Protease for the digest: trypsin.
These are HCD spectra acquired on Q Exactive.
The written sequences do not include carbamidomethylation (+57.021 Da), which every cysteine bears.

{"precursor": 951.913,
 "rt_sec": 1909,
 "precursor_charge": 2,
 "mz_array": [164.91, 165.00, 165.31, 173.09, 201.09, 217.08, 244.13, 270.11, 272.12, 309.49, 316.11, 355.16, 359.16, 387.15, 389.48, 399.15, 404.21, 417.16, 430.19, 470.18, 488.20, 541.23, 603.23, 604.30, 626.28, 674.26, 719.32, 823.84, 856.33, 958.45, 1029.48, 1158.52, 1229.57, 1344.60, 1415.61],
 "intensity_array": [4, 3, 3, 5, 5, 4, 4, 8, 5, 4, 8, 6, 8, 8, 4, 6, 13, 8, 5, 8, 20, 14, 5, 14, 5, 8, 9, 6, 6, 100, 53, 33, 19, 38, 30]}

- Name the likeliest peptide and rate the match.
  AEDTAADAEAPAADAEAADK
Conf.: confident, 99%
Other possibilities: none

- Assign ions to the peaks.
  404.21,y4
604.30,y6
719.32,y7
958.45,y10
1029.48,y11
1158.52,y12
1229.57,y13
1344.60,y14
1415.61,y15
201.09,b2
316.11,b3
417.16,b4
488.20,b5
674.26,b7
244.13,y2-H2O
399.15,b4-H2O
470.18,b5-H2O
541.23,b6-H2O
856.33,b9-H2O
173.09,a2
217.08,DT internal
272.12,AEA internal
355.16,PAAD internal
359.16,DTAA internal
387.15,ADAE internal

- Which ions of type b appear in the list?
  b2, b3, b4, b5 and b7.

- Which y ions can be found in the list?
  y4, y6, y7, y10, y11, y12, y13, y14 and y15.

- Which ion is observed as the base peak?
  The ion observed at m/z 958.45 is y10. It represents the last 10 residues (PAADAEAADK), charge 1+.

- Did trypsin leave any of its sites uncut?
  Missed sites: 0.